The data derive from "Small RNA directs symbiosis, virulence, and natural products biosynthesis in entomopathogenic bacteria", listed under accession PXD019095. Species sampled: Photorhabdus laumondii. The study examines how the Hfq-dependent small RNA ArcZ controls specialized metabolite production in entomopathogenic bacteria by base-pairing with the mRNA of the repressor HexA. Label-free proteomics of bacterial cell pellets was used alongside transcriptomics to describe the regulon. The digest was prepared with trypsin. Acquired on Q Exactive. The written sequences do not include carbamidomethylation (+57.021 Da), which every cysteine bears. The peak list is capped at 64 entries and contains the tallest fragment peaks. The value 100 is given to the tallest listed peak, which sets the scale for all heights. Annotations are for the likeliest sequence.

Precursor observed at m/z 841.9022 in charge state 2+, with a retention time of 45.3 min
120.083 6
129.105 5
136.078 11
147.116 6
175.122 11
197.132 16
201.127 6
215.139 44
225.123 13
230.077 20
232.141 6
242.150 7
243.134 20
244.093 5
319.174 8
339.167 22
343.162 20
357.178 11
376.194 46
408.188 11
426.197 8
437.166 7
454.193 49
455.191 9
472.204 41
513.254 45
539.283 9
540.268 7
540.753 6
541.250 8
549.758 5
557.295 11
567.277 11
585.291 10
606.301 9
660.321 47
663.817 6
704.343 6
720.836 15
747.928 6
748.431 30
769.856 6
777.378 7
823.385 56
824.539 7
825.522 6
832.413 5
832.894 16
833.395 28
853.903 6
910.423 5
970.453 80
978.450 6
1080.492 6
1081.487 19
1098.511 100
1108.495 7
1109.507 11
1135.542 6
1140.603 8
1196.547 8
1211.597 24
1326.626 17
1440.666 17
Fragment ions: {"a2": 215.139, "b2-H2O": 225.123, "internal-ND": 230.077, "y2": 232.141, "internal-IQ": 242.150, "b2": 243.134, "y3": 319.174, "b3-H2O": 339.167, "internal-LND": 343.162, "b3": 357.178, "y4": 376.194, "b4-H2O": 454.193, "b4-H2O M+1": 455.191, "b4": 472.204, "y5": 513.254, "y9-H2O 2+": 540.753, "y9-NH3 2+": 541.250, "y9 2+": 549.758, "a5": 557.295, "b5-H2O": 567.277, "b5": 585.291, "y10 2+": 606.301, "y6": 660.321, "y11 2+": 663.817, "y12 2+": 720.836, "y13 2+": 777.378, "y7": 823.385, "parent-H2O 2+": 832.894, "parent-NH3 2+": 833.395, "y8": 970.453, "y9-H2O": 1080.492, "y9-NH3": 1081.487, "y9": 1098.511, "y10": 1211.597, "y11": 1326.626, "y12": 1440.666}
Putative IDs:
* ELNDIQFYFHGSGR, 99%
Matched intensity: 79%; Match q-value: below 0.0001; Species: Photorhabdus laumondii; Observed mass: 1681.790 Da; Order not shown by the fragments: G13-R14